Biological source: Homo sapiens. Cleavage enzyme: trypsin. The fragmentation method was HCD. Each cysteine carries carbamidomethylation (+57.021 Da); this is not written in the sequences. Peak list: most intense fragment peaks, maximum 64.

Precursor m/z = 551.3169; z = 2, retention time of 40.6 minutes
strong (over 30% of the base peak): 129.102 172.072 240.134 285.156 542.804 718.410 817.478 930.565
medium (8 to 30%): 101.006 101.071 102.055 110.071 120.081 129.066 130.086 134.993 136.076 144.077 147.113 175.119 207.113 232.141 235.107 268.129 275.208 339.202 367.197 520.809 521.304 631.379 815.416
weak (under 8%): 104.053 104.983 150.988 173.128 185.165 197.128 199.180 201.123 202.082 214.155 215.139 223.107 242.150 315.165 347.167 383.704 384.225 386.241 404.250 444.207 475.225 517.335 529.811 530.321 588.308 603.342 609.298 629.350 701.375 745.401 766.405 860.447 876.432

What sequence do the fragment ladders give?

The 2+ precursor ion, m/z 551.3169, has neutral mass 1100.619 Da.

y series, read from the C-terminus, starting from water plus a proton (19.018):
y1 147.113: +128.095 = K
y2 275.208: +128.095 = K
y3 404.250: +129.042 = E
y4 517.335: +113.085 = L/I
y5 631.379: +114.044 = N
y6 718.410: +87.031 = S
y7 817.478: +99.068 = V
y8 930.565: +113.087 = L/I
Remainder from the last y ion to MH+: 171.06 = a gap consistent with G + N

b ions in order from the N-terminus, measured from a proton (1.007):
b(n) 172.072: +171.065 = a gap consistent with G + N
b(n) 285.156: +113.084 = L/I
b(n) 384.225: +99.069 = V

Result: <gap 171.065>LVSNLEKK, incomplete where a mass is shown. Each L may be isoleucine.

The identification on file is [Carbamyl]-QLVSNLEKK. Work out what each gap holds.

The gap of 171.065 is [Carbamyl]-Q, calculated 171.064.
Peptide mass: 1100.619 Da (calculated).

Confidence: almost certain, 99%
Assignments:
147.11  y1
275.21  y2
404.25  y3
517.34  y4
631.38  y5
718.41  y6
817.48  y7
930.57  y8
172.07  b1
285.16  b2
384.23  b3
129.10  y1-H2O
130.09  y1-NH3
386.24  y3-H2O
268.13  b2-NH3
367.20  b3-NH3
144.08  a1
542.80  p-NH3(2+)
202.08  internal SN
315.17  internal SNL
444.21  internal SNLE
101.07  immonium Q
102.06  immonium E